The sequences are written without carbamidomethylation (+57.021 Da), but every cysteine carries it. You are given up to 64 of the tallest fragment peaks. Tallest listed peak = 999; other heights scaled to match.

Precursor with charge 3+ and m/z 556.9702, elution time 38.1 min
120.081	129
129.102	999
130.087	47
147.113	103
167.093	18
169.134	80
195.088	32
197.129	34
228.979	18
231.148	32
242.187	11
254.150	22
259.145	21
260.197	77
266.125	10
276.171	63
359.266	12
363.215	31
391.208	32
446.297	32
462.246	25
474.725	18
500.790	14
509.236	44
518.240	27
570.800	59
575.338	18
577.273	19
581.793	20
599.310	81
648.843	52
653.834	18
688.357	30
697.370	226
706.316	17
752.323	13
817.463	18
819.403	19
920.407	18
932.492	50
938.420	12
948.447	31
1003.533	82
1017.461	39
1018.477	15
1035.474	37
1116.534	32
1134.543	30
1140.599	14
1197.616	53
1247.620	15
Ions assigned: nothing assigned
Suggested sequence: no reliable match
Observed mass: 1667.889 Da

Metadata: Recorded for this sample: organism: Metallosphaera javensis; material: whole cells; treatment: none (host monoculture). The peptides come from proteins digested with trypsin. The fragmentation method was HCD, and the measurements were made on Orbitrap Exploris 480.